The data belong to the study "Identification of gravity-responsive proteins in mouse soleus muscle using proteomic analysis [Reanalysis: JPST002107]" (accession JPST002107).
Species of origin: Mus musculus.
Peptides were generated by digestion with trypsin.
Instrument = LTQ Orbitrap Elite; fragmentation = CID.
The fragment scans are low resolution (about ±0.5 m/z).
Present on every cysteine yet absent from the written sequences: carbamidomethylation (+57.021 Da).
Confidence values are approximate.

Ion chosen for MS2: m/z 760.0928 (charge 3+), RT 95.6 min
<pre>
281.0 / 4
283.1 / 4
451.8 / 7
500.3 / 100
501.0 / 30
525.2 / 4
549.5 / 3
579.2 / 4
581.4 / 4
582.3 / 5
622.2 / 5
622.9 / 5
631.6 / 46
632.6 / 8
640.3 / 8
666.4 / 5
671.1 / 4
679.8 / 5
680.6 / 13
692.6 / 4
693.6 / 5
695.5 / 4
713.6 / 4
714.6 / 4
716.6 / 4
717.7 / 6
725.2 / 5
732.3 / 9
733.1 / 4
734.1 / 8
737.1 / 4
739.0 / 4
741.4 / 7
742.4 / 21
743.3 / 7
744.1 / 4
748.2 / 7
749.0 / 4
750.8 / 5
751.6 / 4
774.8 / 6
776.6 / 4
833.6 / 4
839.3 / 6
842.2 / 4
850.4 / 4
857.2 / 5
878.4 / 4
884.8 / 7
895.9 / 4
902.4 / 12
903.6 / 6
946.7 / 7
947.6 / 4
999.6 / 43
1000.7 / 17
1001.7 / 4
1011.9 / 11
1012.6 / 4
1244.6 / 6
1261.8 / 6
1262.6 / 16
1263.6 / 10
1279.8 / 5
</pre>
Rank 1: QKMTLESFSKVPPLIASFVR (firm)
PTMs: none; Calculated mass: 2277.2555 Da; Explained intensity: 39%; Bond coverage: 5 of 19; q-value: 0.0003; Protein match: Glutathione S-transferase omega-1 (Gsto1, O09131); Location: 113-132; Neutral mass: 2277.257 Da
What each peak is: y9^2 at 500.3 | y5 at 579.2 | b11^2 at 640.3 | y6 at 692.6 | y8 at 902.4 | y9 at 999.6 | y9 M+1 at 1000.7 | y18^2 at 1011.9 | b11-NH3 at 1262.6 | b11-NH3 M+1 at 1263.6 | b11 at 1279.8